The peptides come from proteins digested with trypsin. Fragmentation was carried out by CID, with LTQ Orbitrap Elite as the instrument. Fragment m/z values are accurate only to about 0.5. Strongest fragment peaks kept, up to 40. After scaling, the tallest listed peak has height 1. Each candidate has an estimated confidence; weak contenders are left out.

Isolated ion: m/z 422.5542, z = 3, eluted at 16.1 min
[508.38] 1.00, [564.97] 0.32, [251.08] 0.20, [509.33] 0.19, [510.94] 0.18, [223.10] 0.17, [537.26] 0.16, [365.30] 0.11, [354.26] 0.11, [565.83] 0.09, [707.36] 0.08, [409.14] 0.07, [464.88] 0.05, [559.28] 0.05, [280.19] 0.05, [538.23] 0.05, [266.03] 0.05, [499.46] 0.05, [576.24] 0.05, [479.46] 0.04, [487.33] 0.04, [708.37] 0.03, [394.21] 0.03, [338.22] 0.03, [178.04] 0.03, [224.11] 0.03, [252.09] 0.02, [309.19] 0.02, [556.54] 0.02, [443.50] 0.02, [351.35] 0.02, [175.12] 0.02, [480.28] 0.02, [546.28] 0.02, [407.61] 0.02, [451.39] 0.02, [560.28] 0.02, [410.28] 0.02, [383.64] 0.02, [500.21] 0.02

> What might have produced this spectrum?
1. HIGGGHK[+42.0106]QAYR (confident)

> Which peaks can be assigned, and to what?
{"y1": 175.12, "a2": 223.10, "b2": 251.08, "y2": 338.22, "y5^2": 354.26, "b7^2 or b4": 365.30, "y3": 409.14, "y3 isotope": 410.28, "b9^2": 464.88, "y9^2": 508.38, "y4": 537.26, "y4 isotope": 538.23, "b6": 559.28, "b6 isotope": 560.28, "y10^2": 564.97, "y5": 707.36, "y5 isotope": 708.37}

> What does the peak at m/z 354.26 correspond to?
Peak m/z 354.26 -> y5^2: the last 5 residues (KQAYR), charge 2+.

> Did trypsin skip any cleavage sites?
None.

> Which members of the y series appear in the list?
y1, y2, y3, y4, y5, y9 and y10.